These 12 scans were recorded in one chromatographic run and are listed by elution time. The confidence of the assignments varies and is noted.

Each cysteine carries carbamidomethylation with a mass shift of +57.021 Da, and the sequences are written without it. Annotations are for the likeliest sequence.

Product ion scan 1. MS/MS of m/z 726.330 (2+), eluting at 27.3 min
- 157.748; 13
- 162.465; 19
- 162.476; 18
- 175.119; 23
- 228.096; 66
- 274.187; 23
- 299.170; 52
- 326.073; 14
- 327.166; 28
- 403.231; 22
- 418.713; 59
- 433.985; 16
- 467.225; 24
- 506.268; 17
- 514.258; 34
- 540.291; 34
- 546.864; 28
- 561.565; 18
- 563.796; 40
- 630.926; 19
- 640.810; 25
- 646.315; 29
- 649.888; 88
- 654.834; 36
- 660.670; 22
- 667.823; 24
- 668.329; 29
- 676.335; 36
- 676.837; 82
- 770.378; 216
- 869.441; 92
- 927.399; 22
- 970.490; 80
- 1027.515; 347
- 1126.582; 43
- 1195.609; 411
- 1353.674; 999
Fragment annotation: 175.12 [y1], 228.10 [b3-H3PO4], 274.19 [y2], 326.07 [b3], 327.17 [b4-H3PO4], 403.23 [y3], 467.23 [internal VTEH], 514.26 [y9++], 540.29 [y4], 563.80 [y10++], 770.38 [y6], 869.44 [y7], 970.49 [y8], 1027.52 [y9], 1126.58 [y10], 1195.61 [y11-H3PO4]
Candidate sequences:
1. TGS[Phospho]VGTVTEHEVR (possible, 60%)
2. T[Phospho]GSVGTVTEHEVR (unlikely, 35%)
Measured neutral mass: 1450.645 Da

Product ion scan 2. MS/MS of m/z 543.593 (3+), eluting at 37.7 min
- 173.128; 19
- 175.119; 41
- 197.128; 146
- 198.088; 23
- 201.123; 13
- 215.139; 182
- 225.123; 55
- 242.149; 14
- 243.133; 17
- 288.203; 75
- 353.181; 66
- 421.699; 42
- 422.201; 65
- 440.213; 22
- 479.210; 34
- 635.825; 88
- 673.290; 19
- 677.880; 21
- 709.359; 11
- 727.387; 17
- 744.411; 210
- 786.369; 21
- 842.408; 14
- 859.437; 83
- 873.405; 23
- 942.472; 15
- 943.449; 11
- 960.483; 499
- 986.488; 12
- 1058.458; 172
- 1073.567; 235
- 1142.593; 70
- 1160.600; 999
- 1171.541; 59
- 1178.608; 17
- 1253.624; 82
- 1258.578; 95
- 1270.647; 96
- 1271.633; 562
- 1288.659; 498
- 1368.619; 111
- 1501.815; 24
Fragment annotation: 173.13 [internal SI-CO], 175.12 [y1], 201.12 [internal SI], 215.14 [a2], 225.12 [b2-H2O], 242.15 [internal IQ], 243.13 [b2], 288.20 [y2], 353.18 [b3-H2O], 421.70 [y7++], 440.21 [b4-H2O], 479.21 [y8++], 744.41 [y7-H3PO4], 859.44 [y8-H3PO4], 960.48 [y9-H3PO4], 1058.46 [y9], 1073.57 [y10-H3PO4], 1160.60 [y11-H3PO4], 1171.54 [y10], 1258.58 [y11], 1288.66 [y12-H3PO4], 1368.62 [y12-H2O]
Candidate sequences:
1. EIQSITDSSRGS[Phospho]IR (unlikely, 35%)
2. EIQSITDSS[Phospho]RGSIR (unlikely, 35%)
3. EIQSITDS[Phospho]SRGSIR (unlikely, 30%)
Measured neutral mass: 1627.757 Da

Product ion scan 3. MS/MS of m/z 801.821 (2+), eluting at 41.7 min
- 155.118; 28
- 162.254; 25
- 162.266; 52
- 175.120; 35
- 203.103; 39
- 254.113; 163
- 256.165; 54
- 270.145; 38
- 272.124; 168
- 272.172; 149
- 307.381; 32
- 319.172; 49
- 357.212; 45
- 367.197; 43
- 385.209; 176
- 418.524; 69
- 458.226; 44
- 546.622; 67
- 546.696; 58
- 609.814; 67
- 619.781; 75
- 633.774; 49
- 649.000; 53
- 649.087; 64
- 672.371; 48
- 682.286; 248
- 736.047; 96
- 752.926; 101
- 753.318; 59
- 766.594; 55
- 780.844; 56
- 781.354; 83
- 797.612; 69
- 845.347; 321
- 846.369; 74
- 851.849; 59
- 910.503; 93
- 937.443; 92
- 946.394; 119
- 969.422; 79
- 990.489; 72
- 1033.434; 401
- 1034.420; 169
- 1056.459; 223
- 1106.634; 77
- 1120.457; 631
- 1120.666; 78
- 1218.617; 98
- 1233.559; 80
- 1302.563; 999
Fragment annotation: 175.12 [y1], 203.10 [b2], 272.12 [b3-H3PO4], 319.17 [y3], 385.21 [b4-H3PO4], 682.29 [y6], 845.35 [y7], 946.39 [y8], 969.42 [y9-CH4SO], 1033.43 [y9], 1056.46 [y10-CH4SO], 1120.46 [y10], 1233.56 [y11], 1302.56 [y12-H3PO4]
Candidate sequences:
1. TTS[Phospho]LSSTYSM[Oxidation]EGSR (confident, 98%)
Formula: C60H100N17O30PS
Cleavages seen: 9 of 13
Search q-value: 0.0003
Measured neutral mass: 1601.627 Da

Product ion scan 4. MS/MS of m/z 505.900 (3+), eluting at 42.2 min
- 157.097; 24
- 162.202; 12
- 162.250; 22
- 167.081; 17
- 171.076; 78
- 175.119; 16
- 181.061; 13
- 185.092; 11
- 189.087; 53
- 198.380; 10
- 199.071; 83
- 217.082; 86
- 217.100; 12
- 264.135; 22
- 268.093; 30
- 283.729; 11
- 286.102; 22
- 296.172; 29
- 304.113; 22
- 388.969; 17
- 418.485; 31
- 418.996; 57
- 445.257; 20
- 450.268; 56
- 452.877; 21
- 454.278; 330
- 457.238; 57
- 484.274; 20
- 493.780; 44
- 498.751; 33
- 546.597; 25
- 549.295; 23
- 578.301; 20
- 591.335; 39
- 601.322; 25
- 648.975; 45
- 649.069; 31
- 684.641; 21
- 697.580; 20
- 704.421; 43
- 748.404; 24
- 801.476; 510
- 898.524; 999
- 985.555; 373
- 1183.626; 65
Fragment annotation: 157.10 [internal SP-CO], 167.08 [internal SP-H2O], 175.12 [y1], 185.09 [internal SP], 189.09 [a2], 199.07 [b2-H2O], 217.08 [b2], 286.10 [b3-H2O], 296.17 [y5-H3PO4++], 304.11 [b3], 445.26 [internal PPIH], 454.28 [y4-H3PO4], 498.75 [y8++], 591.34 [y5-H3PO4], 601.32 [y11-H3PO4++], 704.42 [y6-H3PO4], 801.48 [y7-H3PO4], 898.52 [y8-H3PO4], 985.56 [y9-H3PO4]
Candidate sequences:
1. ESSESPPIHPLS[Phospho]R (confident, 99%)
Formula: C61H99N18O25P
Cleavages seen: 4 of 12
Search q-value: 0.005
Source protein: Band 4.1-like protein 1 isoform X1 (LOC113041097, A0A6P6J4W6)
Residues: 1105-1117
Measured neutral mass: 1514.678 Da

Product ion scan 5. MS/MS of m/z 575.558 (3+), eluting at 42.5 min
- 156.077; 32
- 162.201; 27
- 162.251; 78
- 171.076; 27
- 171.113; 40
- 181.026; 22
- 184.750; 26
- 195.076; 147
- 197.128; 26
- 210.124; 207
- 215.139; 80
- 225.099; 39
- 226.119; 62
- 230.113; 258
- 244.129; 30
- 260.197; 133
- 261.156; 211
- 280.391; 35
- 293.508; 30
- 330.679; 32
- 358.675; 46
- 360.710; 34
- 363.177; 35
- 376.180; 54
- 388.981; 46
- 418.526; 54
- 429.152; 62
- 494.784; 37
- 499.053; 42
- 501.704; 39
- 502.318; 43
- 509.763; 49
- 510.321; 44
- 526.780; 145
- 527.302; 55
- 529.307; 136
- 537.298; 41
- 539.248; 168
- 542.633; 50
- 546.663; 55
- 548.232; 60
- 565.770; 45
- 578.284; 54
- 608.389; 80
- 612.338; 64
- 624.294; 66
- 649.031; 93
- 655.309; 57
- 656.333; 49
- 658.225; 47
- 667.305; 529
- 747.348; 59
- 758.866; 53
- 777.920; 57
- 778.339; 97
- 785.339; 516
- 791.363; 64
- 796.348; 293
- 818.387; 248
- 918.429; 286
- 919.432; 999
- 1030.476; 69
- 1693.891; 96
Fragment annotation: 225.10 [b2], 244.13 [y2-NH3], 261.16 [y2], 376.18 [y3], 429.15 [b4], 539.25 [y4], 667.31 [y6], 778.34 [y7-H2O], 796.35 [y7]
Candidate sequences:
1. SHGM[Oxidation]FS[Phospho]SVEGAYDNK (possible, 55%)
2. SHGM[Oxidation]FSS[Phospho]VEGAYDNK (possible, 45%)
Source protein: Dihydropyrimidinase-related protein 1 (crmp1, A0A6P6JJL6)
Residues: 32-46
Measured neutral mass: 1723.652 Da

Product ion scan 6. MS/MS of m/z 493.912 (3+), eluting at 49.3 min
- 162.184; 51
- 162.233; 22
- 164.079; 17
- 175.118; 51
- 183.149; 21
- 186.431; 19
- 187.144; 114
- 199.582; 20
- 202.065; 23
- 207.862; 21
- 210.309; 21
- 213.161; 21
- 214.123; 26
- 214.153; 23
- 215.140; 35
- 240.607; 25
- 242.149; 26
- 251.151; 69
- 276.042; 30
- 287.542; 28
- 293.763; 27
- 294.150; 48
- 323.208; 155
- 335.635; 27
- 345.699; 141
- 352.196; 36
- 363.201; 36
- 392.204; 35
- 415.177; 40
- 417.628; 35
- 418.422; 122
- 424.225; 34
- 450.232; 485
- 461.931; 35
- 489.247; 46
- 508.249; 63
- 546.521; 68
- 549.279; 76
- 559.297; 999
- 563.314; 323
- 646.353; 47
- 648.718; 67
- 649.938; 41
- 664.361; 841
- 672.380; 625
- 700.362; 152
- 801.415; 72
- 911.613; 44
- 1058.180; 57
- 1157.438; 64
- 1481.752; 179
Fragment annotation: 175.12 [y1], 251.15 [b2], 352.20 [b3], 363.20 [y3], 450.23 [y4], 508.25 [b5-H3PO4], 563.31 [y5], 646.35 [y6-H2O], 664.36 [y6]
Candidate sequences:
1. HLTSS[Phospho]PITLSTSR (likely, 70%)
2. HLTS[Phospho]SPITLSTSR (unlikely, 25%)
Measured neutral mass: 1478.714 Da

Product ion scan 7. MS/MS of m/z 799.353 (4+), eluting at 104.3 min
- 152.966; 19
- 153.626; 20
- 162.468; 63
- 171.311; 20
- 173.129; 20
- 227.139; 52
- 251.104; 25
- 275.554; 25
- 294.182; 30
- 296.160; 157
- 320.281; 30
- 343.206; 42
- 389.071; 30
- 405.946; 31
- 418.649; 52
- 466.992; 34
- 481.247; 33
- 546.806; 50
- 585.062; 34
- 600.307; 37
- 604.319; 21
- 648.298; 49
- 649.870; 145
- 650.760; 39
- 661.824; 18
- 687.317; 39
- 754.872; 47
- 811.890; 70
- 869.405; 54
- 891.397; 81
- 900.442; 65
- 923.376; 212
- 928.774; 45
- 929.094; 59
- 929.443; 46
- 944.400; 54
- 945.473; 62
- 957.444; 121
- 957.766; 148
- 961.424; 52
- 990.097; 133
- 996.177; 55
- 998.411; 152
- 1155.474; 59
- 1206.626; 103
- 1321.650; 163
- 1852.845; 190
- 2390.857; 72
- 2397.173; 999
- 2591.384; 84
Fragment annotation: 227.14 [b2], 294.18 [y2], 296.16 [b3-H3PO4], 811.89 [y16++], 869.41 [y17++], 990.10 [y27+++], 1206.63 [y12], 1321.65 [y13], 1852.85 [y18]
Candidate sequences:
1. [Acetyl]-ALS[Phospho]LSQDRSFDDDDSVDGSRPSSAQAAFK (possible, 60%)
2. [Acetyl]-ALSLSQDRS[Phospho]FDDDDSVDGSRPSSAQAAFK (unlikely, 15%)
3. [Acetyl]-ALSLS[Phospho]QDRSFDDDDSVDGSRPSSAQAAFK (unlikely, 15%)
Measured neutral mass: 3193.383 Da

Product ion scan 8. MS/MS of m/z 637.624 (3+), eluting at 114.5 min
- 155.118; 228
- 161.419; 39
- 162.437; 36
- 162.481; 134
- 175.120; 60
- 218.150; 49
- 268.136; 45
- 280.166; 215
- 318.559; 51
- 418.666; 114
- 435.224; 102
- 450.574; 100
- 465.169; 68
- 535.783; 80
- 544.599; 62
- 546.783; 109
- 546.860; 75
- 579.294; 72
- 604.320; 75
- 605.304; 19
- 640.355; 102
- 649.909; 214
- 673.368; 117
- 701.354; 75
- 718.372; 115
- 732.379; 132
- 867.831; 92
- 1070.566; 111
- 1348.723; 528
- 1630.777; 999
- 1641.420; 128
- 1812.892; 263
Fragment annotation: 175.12 [y1], 280.17 [b3-H3PO4], 435.22 [y7++], 465.17 [b4], 604.32 [y5], 640.36 [y11++], 718.37 [y13-H3PO4++], 732.38 [y6], 1348.72 [y12-H3PO4], 1630.78 [y14]
Candidate sequences:
1. S[Phospho]LPSS[Phospho]PLLSHQALNMR (likely, 80%)
2. S[Phospho]LPS[Phospho]SPLLSHQALNMR (unlikely, 15%)
Measured neutral mass: 1909.850 Da

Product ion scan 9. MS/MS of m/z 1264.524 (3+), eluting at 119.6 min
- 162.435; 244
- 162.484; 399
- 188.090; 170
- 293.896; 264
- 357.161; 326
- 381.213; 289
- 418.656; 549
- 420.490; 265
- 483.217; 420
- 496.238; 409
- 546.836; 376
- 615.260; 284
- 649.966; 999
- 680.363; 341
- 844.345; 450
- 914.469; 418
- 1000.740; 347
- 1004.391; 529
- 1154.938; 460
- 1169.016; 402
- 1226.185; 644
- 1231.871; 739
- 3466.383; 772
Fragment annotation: 357.16 [b3], 381.21 [y3], 496.24 [y4], 680.36 [y6], 844.35 [b7], 914.47 [y8], 1004.39 [b8], 1231.87 [prec-H3PO4+++]
Candidate sequences:
1. MPQQETECPEQSLSVECGQES[Phospho]PEHSFALDFSK (possible, 40%)
2. MPQQETECPEQSLS[Phospho]VECGQESPEHSFALDFSK (unlikely, 10%)
3. MPQQETECPEQS[Phospho]LSVECGQESPEHSFALDFSK (unlikely, 5%)
Measured neutral mass: 3790.550 Da

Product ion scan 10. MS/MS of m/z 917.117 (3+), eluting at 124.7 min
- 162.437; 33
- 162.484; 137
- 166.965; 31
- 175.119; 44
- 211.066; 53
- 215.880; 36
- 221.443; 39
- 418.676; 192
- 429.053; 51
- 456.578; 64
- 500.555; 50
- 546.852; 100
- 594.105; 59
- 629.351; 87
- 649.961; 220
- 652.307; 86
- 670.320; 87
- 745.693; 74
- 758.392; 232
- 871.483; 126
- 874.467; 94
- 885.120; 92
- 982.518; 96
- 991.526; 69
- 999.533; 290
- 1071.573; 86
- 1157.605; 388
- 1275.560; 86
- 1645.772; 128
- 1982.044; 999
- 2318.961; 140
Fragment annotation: 175.12 [y1], 629.35 [y5], 670.32 [b7-H3PO4], 758.39 [y6], 871.48 [y7], 982.52 [y8-NH3], 991.53 [y18++], 999.53 [y8], 1157.61 [y10], 1982.04 [y18]
Candidate sequences:
1. GSQS[Phospho]NTLPAKGQETLSAQLEGFLHR (possible, 45%)
2. GS[Phospho]QSNTLPAKGQETLSAQLEGFLHR (possible, 40%)
3. GSQSNT[Phospho]LPAKGQETLSAQLEGFLHR (unlikely, 5%)
Source protein: Spectrin beta chain (LOC113055388, A0A6P6L1Q3)
Residues: 2164-2188
Measured neutral mass: 2748.329 Da

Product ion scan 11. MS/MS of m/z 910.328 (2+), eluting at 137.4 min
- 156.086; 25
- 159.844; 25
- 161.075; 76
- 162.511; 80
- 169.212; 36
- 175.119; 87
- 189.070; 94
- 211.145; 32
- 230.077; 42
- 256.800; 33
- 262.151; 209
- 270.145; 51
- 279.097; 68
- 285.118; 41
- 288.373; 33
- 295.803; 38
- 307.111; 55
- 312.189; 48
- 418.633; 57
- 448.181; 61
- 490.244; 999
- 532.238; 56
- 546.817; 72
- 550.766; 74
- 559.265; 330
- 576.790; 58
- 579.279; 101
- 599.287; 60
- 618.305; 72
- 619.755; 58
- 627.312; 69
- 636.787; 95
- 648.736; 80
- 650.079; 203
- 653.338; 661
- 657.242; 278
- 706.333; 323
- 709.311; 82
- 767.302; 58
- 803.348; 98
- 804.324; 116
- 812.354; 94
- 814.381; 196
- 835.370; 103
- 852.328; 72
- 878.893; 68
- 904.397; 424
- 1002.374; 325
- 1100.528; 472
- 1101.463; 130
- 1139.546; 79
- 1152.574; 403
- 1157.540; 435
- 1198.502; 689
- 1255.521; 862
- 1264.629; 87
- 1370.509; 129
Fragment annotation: 161.08 [a2], 175.12 [y1], 189.07 [b2], 262.15 [y2], 279.10 [internal YD], 490.24 [y4], 559.27 [y5-H3PO4], 648.74 [y10++], 657.24 [y5], 706.33 [y6-H3PO4], 767.30 [y13-H3PO4++], 835.37 [y7-H3PO4], 1002.37 [y8-H3PO4], 1198.50 [y10-H3PO4], 1255.52 [y11-H3PO4]
Candidate sequences:
1. GMYDGPVS[Phospho]EFS[Phospho]PMSR (confident, 99%)
Formula: C71H108N18O30P2S2
Cleavages seen: 6 of 14
Measured neutral mass: 1818.641 Da

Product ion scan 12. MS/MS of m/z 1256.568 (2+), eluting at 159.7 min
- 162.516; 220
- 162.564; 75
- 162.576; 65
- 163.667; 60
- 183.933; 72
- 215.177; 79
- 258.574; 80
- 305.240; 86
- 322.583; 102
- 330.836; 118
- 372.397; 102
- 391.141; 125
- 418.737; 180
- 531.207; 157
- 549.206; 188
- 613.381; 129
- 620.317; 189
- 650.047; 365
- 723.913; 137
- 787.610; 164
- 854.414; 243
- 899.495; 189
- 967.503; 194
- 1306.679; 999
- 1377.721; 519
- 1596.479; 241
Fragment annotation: 391.14 [b3-H2O], 620.32 [y5], 854.41 [y7], 967.50 [y8], 1306.68 [y11], 1377.72 [y12]
Candidate sequences:
1. TFCGT[Phospho]PDYIAPEIIAYQPYGR (possible, 45%)
2. T[Phospho]FCGTPDYIAPEIIAYQPYGR (unlikely, 35%)
Measured neutral mass: 2511.121 Da

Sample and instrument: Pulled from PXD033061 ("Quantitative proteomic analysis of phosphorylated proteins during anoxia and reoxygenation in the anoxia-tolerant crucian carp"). The sample was obtained from Carassius carassius. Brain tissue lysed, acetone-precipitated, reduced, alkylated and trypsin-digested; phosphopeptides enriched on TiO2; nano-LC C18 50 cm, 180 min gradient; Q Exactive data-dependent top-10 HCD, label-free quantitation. The sample: material: brain; extract: phosphopeptides (TiO2 enrichment). The digestion used trypsin. MS/MS acquired on Q Exactive.